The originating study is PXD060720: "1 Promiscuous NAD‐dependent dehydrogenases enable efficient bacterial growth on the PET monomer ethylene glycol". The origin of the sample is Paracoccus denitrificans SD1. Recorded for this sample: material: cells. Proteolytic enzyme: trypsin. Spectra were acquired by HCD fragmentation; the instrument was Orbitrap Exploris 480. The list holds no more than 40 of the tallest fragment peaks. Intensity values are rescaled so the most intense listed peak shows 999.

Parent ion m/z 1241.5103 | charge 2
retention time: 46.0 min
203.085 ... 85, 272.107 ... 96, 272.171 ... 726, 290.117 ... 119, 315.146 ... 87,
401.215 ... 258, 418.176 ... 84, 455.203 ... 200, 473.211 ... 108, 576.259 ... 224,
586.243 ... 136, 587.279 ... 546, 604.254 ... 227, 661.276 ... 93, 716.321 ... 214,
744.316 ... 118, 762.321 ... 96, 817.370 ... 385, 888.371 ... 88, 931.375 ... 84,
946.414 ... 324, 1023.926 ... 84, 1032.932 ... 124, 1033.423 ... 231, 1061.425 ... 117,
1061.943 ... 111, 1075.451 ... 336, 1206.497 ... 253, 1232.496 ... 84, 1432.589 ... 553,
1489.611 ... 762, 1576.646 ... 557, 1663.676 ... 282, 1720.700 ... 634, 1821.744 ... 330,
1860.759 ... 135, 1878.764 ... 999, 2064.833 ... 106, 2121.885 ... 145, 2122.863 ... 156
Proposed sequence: AMSAGWGTGSSGPEMEETEGEEPR
Confidence in the match: secure, 99%
Modifications: none
Chemical formula: C100H152N28O42S2
Calculated monoisotopic mass: 2481.0060 Da
Matched intensity: 91%
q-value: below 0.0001
Order not fixed by the main ion series: A1-M2, P13-E14, G20-E21, P23-R24
What each peak is: 272.171 = y2, 401.215 = y3, 587.279 = y5, 716.321 = y6, 817.370 = y7, 946.414 = y8, 1075.451 = y9, 1206.497 = y10, 1432.589 = y12, 1489.611 = y13, 1576.646 = y14, 1663.676 = y15, 1720.700 = y16, 1821.744 = y17, 1878.764 = y18, 2064.833 = y19, 1032.932 = y19(2+), 2121.885 = y20, 203.085 = b2, 290.117 = b3, 418.176 = b5, 604.254 = b6, 661.276 = b7, 762.321 = b8, 1860.759 = y18-18, 931.375 = y18-17(2+), 1023.926 = y19-18(2+), 272.107 = b3-18, 586.243 = b6-18, 744.316 = b8-18, 888.371 = b10-18, 576.259 = a6, 1232.496 = p-18(2+), 315.146 = internal-AGW